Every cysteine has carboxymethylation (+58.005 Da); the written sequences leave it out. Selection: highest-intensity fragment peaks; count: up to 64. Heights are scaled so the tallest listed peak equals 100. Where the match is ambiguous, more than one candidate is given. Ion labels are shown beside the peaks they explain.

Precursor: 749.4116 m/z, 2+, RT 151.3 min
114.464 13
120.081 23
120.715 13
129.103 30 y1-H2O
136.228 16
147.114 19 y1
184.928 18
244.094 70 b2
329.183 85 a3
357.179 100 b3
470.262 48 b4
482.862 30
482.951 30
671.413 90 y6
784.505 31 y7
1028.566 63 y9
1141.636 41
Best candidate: [+27.9949]-TNLLDELPQSVLK 0.85
PTMs: formylation on the N-terminus; Elemental formula: C66H112N16O23; Intensity explained: 74%; Organism: Homo sapiens; Observed mass: 1496.809 Da; Residues whose order the peaks leave open: T1-N2, D5-E6, P8-L12

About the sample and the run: The sample under study is from Homo sapiens. Recorded for this sample: material: immortalized podocytes, streptavidin pulldown; treatment: BioID bait Cdc42; genotype: wild type. Proteolytic enzyme: trypsin. Tandem mass spectra were obtained on Orbitrap Fusion.